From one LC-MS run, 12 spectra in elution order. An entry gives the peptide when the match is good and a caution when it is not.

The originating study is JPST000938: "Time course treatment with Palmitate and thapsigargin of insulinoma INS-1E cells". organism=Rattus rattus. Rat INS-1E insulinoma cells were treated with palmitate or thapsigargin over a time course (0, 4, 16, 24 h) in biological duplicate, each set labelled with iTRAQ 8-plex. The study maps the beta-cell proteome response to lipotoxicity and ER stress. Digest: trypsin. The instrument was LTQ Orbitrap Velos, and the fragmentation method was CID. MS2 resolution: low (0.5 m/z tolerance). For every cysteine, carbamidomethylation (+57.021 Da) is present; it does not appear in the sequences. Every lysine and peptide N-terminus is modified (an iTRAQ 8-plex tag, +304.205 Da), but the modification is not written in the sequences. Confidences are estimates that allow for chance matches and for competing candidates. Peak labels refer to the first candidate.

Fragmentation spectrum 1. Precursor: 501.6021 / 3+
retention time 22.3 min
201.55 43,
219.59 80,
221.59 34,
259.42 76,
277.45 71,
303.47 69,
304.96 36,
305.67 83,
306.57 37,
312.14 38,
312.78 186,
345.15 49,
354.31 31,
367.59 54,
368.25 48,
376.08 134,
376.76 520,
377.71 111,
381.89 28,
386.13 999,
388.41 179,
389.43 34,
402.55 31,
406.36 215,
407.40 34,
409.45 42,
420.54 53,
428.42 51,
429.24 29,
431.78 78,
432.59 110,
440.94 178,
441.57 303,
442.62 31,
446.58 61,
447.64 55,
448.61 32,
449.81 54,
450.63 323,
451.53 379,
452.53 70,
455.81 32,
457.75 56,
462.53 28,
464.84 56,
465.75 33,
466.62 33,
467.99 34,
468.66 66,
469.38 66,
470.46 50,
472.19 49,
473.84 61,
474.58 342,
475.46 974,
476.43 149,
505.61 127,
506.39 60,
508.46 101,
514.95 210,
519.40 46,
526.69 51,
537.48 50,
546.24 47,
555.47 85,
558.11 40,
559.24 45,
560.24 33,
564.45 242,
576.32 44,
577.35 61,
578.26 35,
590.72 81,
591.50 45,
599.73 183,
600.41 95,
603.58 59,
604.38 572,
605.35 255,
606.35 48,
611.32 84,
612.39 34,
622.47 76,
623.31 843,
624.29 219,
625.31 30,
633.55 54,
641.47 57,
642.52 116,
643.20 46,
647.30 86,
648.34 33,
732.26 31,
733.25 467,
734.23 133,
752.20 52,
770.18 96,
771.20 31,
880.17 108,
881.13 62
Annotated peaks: 376.08 (b1); 386.13 (y4²⁺); 440.94 (b5²⁺); 450.63 (y5²⁺); 451.53 (y1); 452.53 (y1 iso1); 475.46 (b2); 476.43 (b2 iso1); 508.46 (y2); 514.95 (y6²⁺); 555.47 (y7-H2O²⁺); 564.45 (y7²⁺); 604.38 (b3); 623.31 (y3); 624.29 (y3 iso1); 733.25 (b4); 734.23 (b4 iso1)
Candidates, best first:
- AVEEM(+15.99)N(+0.98)GK	0.99
Modified residues: oxidation on M5 and deamidation on N6
Chemical formula: C49[13C]14H107N15[15N]2O22S
Matched intensity: 49%
Bonds covered: 7 of 7
Precursor neutral mass: 1501.784 Da

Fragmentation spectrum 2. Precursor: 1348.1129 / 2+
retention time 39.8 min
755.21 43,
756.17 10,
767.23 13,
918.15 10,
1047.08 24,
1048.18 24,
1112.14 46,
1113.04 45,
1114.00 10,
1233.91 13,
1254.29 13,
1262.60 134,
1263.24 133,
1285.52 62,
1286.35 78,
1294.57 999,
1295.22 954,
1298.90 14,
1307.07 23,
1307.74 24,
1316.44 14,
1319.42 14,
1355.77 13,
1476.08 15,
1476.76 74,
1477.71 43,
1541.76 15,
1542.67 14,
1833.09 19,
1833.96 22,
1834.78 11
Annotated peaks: 755.21 (b4); 756.17 (b4 iso1); 1476.76 (b10); 1477.71 (b10 iso1)
Candidates, best first:
- TYADYESVNECM(+31.99)EGVCK	0.35
Precursor neutral mass: 2694.211 Da

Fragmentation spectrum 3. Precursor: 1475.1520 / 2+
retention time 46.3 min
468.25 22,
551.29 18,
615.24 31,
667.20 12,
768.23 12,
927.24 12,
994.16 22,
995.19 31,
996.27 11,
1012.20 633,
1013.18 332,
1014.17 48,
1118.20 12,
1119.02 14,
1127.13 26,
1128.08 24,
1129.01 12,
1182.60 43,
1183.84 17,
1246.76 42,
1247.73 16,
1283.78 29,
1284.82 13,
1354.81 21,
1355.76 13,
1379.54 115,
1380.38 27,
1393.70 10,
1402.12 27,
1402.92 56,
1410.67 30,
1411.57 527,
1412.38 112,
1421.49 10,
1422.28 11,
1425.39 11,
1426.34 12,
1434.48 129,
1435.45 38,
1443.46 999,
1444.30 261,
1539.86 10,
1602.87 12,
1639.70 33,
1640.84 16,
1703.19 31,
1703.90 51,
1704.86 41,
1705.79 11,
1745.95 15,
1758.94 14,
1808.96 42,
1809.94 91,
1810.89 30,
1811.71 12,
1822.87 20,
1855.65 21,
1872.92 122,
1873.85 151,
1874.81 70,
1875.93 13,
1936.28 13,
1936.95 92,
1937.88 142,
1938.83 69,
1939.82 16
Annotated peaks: 468.25 (b1); 1012.20 (y9); 1013.18 (y9 iso1); 1246.76 (b9); 1247.73 (b9 iso1); 1283.78 (y12); 1284.82 (y12 iso1); 1354.81 (y13); 1355.76 (y13 iso1); 1703.90 (y16); 1704.86 (y16 iso1); 1822.87 (b15); 1937.88 (b16); 1938.83 (b16 iso1)
Candidates, best first:
- YMPGSAGM(+31.99)DTTM(+15.99)AGVDPFTGNSAYR	0.25
- YM(+31.99)PGSAGMDTTM(+15.99)AGVDPFTGNSAYR	0.15
Precursor neutral mass: 2948.289 Da

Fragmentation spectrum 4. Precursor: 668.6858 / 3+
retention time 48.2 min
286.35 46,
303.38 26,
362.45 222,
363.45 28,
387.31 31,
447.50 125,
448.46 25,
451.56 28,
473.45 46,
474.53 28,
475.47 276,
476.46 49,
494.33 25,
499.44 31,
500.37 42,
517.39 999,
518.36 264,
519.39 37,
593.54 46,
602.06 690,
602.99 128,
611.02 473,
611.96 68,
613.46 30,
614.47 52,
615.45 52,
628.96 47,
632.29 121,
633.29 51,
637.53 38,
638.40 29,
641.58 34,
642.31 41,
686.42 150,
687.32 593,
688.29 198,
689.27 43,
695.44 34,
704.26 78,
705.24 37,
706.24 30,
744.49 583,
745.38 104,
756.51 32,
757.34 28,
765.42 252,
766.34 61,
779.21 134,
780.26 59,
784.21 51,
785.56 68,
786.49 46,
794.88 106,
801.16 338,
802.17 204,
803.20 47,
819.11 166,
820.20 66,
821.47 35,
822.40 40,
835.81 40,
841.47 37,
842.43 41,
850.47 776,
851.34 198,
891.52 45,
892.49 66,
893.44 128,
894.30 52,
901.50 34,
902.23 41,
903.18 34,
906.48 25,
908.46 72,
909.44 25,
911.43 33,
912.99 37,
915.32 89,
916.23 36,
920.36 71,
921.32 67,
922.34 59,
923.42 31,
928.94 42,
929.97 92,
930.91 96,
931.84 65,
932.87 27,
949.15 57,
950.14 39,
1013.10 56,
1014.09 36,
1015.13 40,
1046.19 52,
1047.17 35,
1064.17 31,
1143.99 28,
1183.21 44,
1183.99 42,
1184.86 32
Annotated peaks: 362.45 (b1); 363.45 (b1 iso1); 475.47 (y8²⁺ or b2); 517.39 (y4); 518.36 (y4 iso1); 602.06 (y10-H2O²⁺); 611.02 (y10²⁺); 632.29 (y5); 633.29 (y5 iso1); 687.32 (b4 or b10²⁺); 744.49 (b11²⁺); 765.42 (y13²⁺); 779.21 (y6); 780.26 (y6 iso1); 794.88 (b12²⁺); 892.49 (y7); 915.32 (b14²⁺)
Candidates, best first:
- GIPDD(-18.01)RDGLFDTIQR	0.60
- GIPDDRD(-18.01)GLFDTIQR	0.20
- GIPD(-18.01)DRDGLFDTIQR	0.05
Precursor neutral mass: 2003.036 Da

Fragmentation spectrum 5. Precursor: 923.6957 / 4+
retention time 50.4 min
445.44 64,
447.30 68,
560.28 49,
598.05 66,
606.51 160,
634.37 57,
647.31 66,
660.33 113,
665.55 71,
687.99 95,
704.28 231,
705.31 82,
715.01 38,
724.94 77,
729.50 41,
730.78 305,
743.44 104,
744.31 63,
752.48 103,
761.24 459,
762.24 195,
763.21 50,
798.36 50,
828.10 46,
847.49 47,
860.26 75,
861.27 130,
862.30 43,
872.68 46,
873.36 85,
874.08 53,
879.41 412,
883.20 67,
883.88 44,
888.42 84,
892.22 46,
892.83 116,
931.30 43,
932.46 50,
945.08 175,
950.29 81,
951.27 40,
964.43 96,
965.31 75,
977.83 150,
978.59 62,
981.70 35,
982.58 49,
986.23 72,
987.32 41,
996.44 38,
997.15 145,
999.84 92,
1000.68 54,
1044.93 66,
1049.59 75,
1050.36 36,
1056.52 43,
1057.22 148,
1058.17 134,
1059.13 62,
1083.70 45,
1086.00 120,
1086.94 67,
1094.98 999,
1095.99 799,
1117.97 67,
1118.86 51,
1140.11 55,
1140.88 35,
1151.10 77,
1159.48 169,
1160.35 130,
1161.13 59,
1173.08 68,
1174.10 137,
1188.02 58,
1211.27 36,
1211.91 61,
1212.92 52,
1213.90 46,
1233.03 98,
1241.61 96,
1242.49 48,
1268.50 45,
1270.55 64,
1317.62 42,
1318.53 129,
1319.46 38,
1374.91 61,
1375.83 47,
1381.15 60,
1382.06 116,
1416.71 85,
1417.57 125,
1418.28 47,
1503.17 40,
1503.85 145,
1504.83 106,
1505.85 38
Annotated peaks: no assignments
Candidates, best first: no peptide assigned
Precursor neutral mass: 3690.754 Da

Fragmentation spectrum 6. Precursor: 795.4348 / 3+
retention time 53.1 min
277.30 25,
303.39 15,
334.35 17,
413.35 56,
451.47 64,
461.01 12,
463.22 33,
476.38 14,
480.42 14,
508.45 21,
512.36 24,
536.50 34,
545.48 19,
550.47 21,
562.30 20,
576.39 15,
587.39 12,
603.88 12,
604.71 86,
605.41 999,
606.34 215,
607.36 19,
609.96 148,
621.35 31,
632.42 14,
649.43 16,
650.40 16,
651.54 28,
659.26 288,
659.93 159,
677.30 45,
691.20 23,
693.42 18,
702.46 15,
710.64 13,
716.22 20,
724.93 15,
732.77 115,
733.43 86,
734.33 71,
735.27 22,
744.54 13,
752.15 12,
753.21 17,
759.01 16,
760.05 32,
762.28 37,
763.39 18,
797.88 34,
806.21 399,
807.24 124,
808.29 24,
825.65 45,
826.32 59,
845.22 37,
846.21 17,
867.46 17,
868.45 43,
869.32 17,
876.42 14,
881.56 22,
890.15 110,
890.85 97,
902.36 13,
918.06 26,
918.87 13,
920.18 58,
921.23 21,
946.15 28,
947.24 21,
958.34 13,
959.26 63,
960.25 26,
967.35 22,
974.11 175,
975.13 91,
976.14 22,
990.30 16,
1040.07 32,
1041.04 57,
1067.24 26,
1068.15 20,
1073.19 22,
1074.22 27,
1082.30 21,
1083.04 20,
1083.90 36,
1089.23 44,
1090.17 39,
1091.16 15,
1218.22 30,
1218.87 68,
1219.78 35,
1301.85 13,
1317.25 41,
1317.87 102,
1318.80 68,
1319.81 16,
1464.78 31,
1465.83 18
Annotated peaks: 451.47 (y1); 508.45 (y2); 605.41 (y3); 606.34 (y3 iso1); 609.96 (b9²⁺); 659.26 (b10²⁺ or b4-H2O); 677.30 (b4); 732.77 (y11-H2O²⁺ or b11²⁺); 890.85 (b14²⁺); 1218.87 (b9); 1219.78 (b9 iso1); 1317.87 (b10); 1318.80 (b10 iso1)
Candidates, best first:
- VGDTIP(+15.99)SVEVFEGEPGK	0.35
Precursor neutral mass: 2383.283 Da

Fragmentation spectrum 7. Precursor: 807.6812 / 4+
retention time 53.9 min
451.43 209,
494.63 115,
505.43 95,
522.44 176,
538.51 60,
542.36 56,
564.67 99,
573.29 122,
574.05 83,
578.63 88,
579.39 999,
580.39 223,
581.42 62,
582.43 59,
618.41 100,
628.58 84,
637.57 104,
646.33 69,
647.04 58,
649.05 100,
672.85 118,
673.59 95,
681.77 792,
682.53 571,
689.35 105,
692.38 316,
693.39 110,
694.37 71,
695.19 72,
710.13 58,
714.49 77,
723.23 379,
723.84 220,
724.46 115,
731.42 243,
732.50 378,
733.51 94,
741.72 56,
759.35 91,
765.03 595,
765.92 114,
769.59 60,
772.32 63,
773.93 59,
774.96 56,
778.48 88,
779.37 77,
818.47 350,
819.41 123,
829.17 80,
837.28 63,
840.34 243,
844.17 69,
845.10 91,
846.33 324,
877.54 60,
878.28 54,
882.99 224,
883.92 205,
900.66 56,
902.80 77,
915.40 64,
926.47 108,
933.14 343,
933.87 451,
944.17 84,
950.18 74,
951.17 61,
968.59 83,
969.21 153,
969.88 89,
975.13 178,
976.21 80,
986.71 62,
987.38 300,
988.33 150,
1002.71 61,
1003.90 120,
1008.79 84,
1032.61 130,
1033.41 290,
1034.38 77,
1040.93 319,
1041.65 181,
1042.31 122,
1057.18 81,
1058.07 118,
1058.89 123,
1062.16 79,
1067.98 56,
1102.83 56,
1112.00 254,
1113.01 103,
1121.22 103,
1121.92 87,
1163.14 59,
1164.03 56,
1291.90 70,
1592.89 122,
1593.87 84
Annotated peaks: 451.43 (y1); 522.44 (y2); 579.39 (y3); 580.39 (y3 iso1); 618.41 (b3); 681.77 (b10²⁺); 692.38 (y4); 693.39 (y4 iso1); 731.42 (b4); 732.50 (b11²⁺); 818.47 (y12²⁺); 846.33 (b5); 882.99 (y13²⁺); 933.87 (y14²⁺); 969.21 (y15²⁺); 987.38 (y7); 988.33 (y7 iso1); 1033.41 (y16²⁺); 1112.00 (b17-H2O²⁺); 1121.22 (b17²⁺); 1592.89 (b12); 1593.87 (b12 iso1)
Candidates, best first:
- SILIDESTQATEPECM(+31.99)VPVVLGAK	0.80
Precursor neutral mass: 3226.696 Da

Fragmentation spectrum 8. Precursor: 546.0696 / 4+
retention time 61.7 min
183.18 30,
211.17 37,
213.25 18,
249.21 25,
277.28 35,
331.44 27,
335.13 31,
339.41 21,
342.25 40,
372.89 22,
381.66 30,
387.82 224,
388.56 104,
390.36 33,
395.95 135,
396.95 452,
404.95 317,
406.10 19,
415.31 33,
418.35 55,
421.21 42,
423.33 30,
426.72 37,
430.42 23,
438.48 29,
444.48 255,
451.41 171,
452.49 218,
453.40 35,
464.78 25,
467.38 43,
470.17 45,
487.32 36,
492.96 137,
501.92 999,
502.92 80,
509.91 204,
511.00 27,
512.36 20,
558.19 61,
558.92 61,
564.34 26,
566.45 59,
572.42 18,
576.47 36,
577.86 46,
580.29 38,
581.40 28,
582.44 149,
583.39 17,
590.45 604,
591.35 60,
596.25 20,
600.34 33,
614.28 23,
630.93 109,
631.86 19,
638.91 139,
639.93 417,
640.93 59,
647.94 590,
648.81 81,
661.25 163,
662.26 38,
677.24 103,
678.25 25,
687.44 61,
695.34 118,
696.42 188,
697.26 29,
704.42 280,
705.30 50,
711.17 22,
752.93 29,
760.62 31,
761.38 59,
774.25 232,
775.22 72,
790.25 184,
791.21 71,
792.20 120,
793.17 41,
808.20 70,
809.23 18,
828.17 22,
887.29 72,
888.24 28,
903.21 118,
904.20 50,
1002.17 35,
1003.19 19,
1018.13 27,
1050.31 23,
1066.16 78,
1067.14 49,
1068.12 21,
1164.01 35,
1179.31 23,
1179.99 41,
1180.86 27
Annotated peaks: 387.82 (b4²⁺); 404.95 (y4²⁺); 418.35 (b1); 444.48 (b5²⁺); 451.41 (y1); 509.91 (y6²⁺); 566.45 (y7²⁺); 580.29 (y2); 582.44 (b7²⁺); 630.93 (b8²⁺); 638.91 (y8-H2O²⁺); 647.94 (y8²⁺); 661.25 (b3); 662.26 (b3 iso1); 677.24 (y3-H2O); 695.34 (y3); 704.42 (y9²⁺); 774.25 (b4); 775.22 (b4 iso1); 790.25 (y4-H2O); 791.21 (y4-H2O iso1)
Candidates, best first:
- LDQLIYIPLP(+15.99)DEK	0.30
- LDQLIYIP(+15.99)LPDEK	0.20
Precursor neutral mass: 2180.249 Da

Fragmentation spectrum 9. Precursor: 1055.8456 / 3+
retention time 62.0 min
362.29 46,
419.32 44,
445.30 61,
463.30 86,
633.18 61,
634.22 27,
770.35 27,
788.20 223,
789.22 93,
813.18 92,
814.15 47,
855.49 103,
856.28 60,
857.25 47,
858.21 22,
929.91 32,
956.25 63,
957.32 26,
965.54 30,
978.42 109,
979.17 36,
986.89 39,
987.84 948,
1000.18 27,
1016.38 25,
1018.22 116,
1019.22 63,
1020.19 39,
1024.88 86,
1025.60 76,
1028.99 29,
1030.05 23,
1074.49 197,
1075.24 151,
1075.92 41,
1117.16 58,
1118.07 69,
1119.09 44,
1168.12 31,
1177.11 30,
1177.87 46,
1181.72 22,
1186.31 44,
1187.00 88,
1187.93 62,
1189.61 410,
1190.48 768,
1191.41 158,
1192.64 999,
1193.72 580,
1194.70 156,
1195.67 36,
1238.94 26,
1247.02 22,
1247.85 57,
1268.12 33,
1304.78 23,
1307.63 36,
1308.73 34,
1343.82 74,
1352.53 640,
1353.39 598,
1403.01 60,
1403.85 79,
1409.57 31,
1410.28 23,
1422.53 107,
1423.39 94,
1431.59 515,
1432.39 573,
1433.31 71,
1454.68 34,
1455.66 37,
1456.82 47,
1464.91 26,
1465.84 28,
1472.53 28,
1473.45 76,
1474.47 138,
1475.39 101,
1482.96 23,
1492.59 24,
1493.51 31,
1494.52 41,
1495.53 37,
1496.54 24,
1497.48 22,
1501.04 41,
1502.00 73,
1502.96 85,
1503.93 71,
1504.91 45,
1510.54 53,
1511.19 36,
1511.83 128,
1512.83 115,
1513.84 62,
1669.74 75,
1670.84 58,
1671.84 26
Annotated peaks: 463.30 (b2); 770.35 (b5-H2O); 788.20 (b5); 789.22 (b5 iso1); 813.18 (y6); 814.15 (y6 iso1); 855.49 (y13²⁺); 978.42 (b15-H2O²⁺); 987.84 (b15²⁺); 1018.22 (b7); 1019.22 (b7 iso1); 1024.88 (y16²⁺); 1074.49 (y17²⁺); 1177.11 (b18²⁺); 1189.61 (y19²⁺); 1192.64 (y9); 1193.72 (y9 iso1); 1247.02 (y20²⁺); 1352.53 (y22²⁺); 1432.39 (b21²⁺)
Candidates, best first:
- GTPLDTEVPLERVFDYSEYW(+31.99)EGAR	0.85
Modified residues: dioxidation on W20
Chemical formula: C135[13C]7H209N34[15N]O47
Matched intensity: 47%
Bonds covered: 9 of 23
Precursor neutral mass: 3164.515 Da

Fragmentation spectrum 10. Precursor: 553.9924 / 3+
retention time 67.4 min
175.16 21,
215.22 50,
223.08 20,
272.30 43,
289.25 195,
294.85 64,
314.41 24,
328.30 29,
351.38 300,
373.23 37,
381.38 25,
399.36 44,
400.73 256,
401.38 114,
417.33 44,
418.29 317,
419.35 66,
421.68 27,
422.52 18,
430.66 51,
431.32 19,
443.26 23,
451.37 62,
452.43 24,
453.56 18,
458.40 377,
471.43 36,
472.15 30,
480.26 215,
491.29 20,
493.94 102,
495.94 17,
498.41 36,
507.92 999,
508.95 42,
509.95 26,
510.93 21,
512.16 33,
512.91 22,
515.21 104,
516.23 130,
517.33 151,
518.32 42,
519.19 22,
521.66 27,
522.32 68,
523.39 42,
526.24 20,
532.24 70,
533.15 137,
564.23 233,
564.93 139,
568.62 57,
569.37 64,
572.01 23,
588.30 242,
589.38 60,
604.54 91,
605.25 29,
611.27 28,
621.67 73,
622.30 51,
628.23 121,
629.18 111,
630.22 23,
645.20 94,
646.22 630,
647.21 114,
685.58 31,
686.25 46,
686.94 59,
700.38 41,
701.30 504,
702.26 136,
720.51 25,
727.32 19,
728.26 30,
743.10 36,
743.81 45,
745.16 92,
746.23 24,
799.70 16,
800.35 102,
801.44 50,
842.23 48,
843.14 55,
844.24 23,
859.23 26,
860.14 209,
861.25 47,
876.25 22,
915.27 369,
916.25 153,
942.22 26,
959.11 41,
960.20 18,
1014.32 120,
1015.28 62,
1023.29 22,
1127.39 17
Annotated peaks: 175.16 (y1); 289.25 (y2); 351.38 (b4²⁺); 373.23 (y6²⁺); 400.73 (b5²⁺); 418.29 (b1 or y3); 430.66 (y7²⁺); 458.40 (b6²⁺); 480.26 (y8²⁺); 507.92 (b7²⁺); 515.21 (y4-H2O); 516.23 (y4-NH3); 517.33 (b2); 518.32 (b2 iso1); 533.15 (y4); 564.23 (b8²⁺); 588.30 (b3); 589.38 (b3 iso1); 628.23 (y5-H2O); 646.22 (y5); 647.21 (y5 iso1); 701.30 (b4); 702.26 (b4 iso1); 745.16 (y6); 746.23 (y6 iso1); 800.35 (b5); 801.44 (b5 iso1); 860.14 (y7); 861.25 (y7 iso1); 915.27 (b6); 916.25 (b6 iso1); 1014.32 (b7); 1015.28 (b7 iso1)
Candidates, best first:
- LVAIVDVIDQ(+0.98)NR	0.40
Precursor neutral mass: 1658.955 Da

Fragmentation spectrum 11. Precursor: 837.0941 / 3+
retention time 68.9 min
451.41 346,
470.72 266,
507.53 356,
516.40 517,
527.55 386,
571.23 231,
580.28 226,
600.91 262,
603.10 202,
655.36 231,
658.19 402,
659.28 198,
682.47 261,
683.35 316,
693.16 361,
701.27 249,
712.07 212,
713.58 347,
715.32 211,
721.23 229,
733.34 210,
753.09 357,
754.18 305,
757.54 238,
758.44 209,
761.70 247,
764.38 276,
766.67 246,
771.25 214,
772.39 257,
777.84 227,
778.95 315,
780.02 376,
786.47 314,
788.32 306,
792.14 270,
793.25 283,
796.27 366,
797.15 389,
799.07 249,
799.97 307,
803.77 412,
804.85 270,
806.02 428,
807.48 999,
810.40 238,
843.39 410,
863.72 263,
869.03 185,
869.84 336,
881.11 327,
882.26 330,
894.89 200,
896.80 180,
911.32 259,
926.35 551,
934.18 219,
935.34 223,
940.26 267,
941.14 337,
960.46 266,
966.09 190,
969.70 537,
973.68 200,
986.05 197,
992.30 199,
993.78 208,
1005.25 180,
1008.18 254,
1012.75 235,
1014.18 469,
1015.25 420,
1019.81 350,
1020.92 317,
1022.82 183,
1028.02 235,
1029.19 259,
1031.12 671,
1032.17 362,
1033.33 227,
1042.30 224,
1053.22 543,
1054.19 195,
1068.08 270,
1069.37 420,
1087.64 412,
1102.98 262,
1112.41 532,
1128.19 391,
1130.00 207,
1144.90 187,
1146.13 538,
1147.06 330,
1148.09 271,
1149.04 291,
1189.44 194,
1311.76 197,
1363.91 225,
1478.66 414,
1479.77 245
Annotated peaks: 516.40 (y9²⁺); 655.36 (y11²⁺); 658.19 (y6); 659.28 (y6 iso1); 771.25 (y7); 788.32 (b11²⁺); 869.84 (b12²⁺); 926.35 (b13²⁺); 934.18 (y8); 940.26 (b6); 969.70 (b14²⁺); 993.78 (y17²⁺); 1031.12 (y9); 1032.17 (y9 iso1); 1053.22 (b7); 1054.19 (b7 iso1); 1112.41 (b17²⁺); 1146.13 (y10); 1147.06 (y10 iso1)
Candidates, best first:
- AFGFNVLFYDPYLSDGIE(-18.01)R	0.40
- AFGFNVLFYDPYLSD(-18.01)GIER	0.40
- AFGFNVLFYDPYLS(-18.01)DGIER	0.05
Precursor neutral mass: 2508.260 Da

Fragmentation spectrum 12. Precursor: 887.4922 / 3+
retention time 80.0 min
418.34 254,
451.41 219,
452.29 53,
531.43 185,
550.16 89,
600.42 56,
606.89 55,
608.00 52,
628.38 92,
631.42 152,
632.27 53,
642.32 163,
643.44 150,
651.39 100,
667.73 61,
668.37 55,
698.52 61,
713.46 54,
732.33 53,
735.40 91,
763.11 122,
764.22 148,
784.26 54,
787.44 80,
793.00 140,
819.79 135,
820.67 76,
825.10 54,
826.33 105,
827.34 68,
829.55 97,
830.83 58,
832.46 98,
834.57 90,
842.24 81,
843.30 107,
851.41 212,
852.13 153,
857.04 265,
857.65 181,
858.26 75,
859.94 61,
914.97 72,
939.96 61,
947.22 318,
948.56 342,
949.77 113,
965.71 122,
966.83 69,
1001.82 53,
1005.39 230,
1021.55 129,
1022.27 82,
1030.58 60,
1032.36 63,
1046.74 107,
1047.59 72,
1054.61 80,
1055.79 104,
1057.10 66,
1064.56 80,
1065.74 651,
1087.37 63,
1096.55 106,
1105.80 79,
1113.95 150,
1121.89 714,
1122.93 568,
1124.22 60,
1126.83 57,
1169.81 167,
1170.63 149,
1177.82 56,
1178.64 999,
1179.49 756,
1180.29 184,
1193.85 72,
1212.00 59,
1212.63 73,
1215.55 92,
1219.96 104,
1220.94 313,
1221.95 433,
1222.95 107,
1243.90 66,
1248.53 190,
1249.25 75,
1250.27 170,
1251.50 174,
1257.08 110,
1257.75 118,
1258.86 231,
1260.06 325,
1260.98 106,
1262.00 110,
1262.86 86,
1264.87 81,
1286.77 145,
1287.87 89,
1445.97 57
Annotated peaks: no assignments
Candidates, best first: no reliable match
Precursor neutral mass: 2659.455 Da